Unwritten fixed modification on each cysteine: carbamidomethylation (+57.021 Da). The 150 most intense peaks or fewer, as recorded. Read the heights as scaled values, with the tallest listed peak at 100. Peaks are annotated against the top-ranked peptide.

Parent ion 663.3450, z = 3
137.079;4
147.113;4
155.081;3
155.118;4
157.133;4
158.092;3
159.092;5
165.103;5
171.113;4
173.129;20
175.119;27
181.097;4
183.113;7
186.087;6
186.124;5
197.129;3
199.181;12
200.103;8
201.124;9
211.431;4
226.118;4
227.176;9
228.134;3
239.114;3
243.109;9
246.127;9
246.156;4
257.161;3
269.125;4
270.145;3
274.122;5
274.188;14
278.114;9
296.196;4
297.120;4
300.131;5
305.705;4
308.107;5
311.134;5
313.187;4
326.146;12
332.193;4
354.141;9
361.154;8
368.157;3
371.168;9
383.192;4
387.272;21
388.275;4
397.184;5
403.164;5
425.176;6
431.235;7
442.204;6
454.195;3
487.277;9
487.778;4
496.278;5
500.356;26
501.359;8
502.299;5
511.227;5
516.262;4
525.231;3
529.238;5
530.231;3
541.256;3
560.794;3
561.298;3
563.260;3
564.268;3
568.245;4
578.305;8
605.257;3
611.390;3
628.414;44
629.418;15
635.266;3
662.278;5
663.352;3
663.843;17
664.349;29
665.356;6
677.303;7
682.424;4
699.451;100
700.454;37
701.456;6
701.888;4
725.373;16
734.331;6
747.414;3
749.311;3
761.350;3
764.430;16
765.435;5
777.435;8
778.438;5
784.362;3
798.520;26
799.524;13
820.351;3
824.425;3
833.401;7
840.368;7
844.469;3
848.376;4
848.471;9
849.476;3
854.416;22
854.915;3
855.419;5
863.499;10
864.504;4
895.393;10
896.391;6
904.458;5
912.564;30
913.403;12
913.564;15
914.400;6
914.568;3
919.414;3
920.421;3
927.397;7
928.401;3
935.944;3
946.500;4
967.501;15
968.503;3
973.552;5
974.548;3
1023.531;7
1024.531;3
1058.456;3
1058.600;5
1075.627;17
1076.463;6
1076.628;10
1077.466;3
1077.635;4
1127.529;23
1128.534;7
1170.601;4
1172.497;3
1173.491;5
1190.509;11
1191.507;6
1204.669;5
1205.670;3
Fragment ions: 699.451 (y6); 628.414 (y5); 700.454 (y6 isotope); 912.564 (y8); 175.119 (y1); 798.520 (y7); 500.356 (y4); 387.272 (y3); 1075.627 (y9); 913.564 (y8 isotope); 629.418 (y5 isotope); 274.188 (y2); 799.524 (y7 isotope); 913.403 (b11); 199.181 (int(IL-CO)); 1190.509 (b13); 1076.628 (y9 isotope); 895.393 (b11-H2O); 227.176 (int(IL)); 278.114 (int(YN)); 243.109 (b3); 371.168 (b5); 354.141 (b5-NH3); 200.103 (int(AQ)); 501.359 (y4 isotope); 701.456 (y6 2nd isotope); 1191.507 (b13 isotope); 442.204 (b6); 425.176 (b6-NH3); 186.087 (int(GQ)); 914.400 (b11 isotope); 896.391 (b11-H2O isotope); 1076.463 (b12); 1204.669 (y10); 1058.600 (y9-NH3); 529.238 (b7); 511.227 (b7-H2O); 300.131 (b4); 1173.491 (b13-NH3); 313.187 (int(AQI)); 388.275 (y3 isotope); 1077.635 (y9 2nd isotope); 682.424 (y6-NH3); 171.113 (int(VA)); 701.888 (y12++); 568.245 (b8-H2O); 784.362 (b10); 1172.497 (b13-H2O); 611.390 (y5-NH3); 914.568 (y8 2nd isotope); 1077.466 (b12 isotope); 257.161 (y2-NH3); 605.257 (int(PTEYN)); 155.081 (int(GP)); 1205.670 (y10 isotope); 158.092 (y1-NH3); 1058.456 (b12-H2O)
Top candidate: GGQGAASGPTEYNVAQILVR (99%)
Mass error: +0.4 ppm
Bond coverage: 16 of 19
Protein: Chaperone SurA (surA, Q0KEA9)
Precursor neutral mass: 1987.013 Da

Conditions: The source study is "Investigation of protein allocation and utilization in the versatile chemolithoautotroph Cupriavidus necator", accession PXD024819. This sample is of Cupriavidus necator H16 origin. Recorded for this sample: strain: H16 (DSM 428); genome: GCA_000009285.2; material: whole cells; setting: chemostat steady state; medium: minimal medium, ammonium limitation (fructose carbon source); dilution rate: 0.25 per hour. Enzymatic digestion was performed using trypsin. Spectra from Q Exactive HF, fragmentation method HCD.